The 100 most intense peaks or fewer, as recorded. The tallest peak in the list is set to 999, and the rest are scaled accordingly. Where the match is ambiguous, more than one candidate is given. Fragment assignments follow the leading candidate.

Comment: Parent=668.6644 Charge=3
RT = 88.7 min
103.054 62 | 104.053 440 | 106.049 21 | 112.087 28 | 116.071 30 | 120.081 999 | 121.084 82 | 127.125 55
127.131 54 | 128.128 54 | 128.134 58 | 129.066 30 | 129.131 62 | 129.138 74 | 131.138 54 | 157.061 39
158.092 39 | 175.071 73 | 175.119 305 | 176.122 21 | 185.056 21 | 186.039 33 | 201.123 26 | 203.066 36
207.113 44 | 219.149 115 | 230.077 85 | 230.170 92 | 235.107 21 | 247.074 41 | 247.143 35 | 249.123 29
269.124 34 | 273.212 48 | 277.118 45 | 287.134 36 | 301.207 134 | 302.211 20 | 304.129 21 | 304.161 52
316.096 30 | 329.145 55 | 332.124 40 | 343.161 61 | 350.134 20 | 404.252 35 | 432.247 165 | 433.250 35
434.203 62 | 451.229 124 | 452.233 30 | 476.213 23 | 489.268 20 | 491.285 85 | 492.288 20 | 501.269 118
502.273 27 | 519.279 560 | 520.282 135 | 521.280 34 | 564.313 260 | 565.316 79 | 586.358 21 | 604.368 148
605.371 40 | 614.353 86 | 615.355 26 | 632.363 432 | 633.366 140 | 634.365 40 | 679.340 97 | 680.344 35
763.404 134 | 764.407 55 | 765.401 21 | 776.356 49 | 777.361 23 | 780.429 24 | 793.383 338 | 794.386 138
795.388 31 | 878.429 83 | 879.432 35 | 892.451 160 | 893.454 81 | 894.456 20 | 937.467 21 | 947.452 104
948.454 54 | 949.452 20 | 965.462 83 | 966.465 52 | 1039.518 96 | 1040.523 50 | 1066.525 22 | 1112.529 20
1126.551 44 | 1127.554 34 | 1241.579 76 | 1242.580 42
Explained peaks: 175.119 is y1, 304.161 is y2, 451.229 is y3, 564.313 is y4, 679.340 is y5, 793.383 is y6, 892.451 is y7, 1039.518 is y8, 1126.551 is y9, 1241.579 is y10, 301.207 is b1, 432.247 is b2, 519.279 is b3, 632.363 is b4, 763.404 is b5, 878.429 is b6, 965.462 is b7, 1112.529 is b8, 158.092 is y1-NH3, 287.134 is y2-NH3, 434.203 is y3-NH3, 776.356 is y6-NH3, 501.269 is b3-H2O, 614.353 is b4-H2O, 947.452 is b7-H2O, 273.212 is a1, 404.252 is a2, 491.285 is a3, 604.368 is a4, 937.467 is a7, 175.071 is int N(+0.98)S-CO, 185.056 is int N(+0.98)S-H2O, 201.123 is int SI, 203.066 is int N(+0.98)S, 207.113 is int SF-CO, 219.149 is int FV-CO, 230.077 is int ND, 235.107 is int SF, 247.074 is int MN(+0.98), 247.143 is int FV, 249.123 is int FE-CO, 277.118 is int FE, 329.145 is int VND, 332.124 is int N(+0.98)SF-H2O, 343.161 is int NDI, 350.134 is int N(+0.98)SF, 476.213 is int FVND, 104.053 is M immonium, 112.087 is R-NH3 immonium, 120.081 is F immonium, 230.170 is intact tag, 127.125 is reporter, 127.131 is reporter, 128.128 is reporter, 128.134 is reporter, 129.131 is reporter, 129.138 is reporter, 131.138 is reporter, 121.084 is F immonium isotope, 176.122 is y1 isotope, 302.211 is b1 isotope, 433.250 is b2 isotope, 452.233 is y3 isotope, 492.288 is a3 isotope, 502.273 is b3-H2O isotope, 520.282 is b3 isotope, 565.316 is y4 isotope, 605.371 is a4 isotope, 615.355 is b4-H2O isotope, 633.366 is b4 isotope, 634.365 is b4 2nd isotope, 680.344 is y5 isotope, 764.407 is b5 isotope, 777.361 is y6-NH3 isotope, 794.386 is y6 isotope, 795.388 is y6 2nd isotope, 879.432 is b6 isotope, 893.454 is y7 isotope, 894.456 is y7 2nd isotope, 948.454 is b7-H2O isotope, 949.452 is b7-H2O 2nd isotope, 966.465 is b7 isotope, 1040.523 is y8 isotope, 1127.554 is y9 isotope, 1242.580 is y10 isotope
Peptide: (+229.16)-AMSIMN(+0.98)SFVNDIFER (70%); alternatively (+229.16)-AMSIMN(+0.98)SFVNDLFER (25%)
Neutral mass: 2002.971 Da

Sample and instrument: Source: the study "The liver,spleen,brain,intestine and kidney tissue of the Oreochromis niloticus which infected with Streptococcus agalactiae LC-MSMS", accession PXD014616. Organism: Oreochromis niloticus niloticus. Conditions of this sample: fraction: 10. The peptides result from digestion with trypsin. Recorded with HCD fragmentation (instrument: Q Exactive).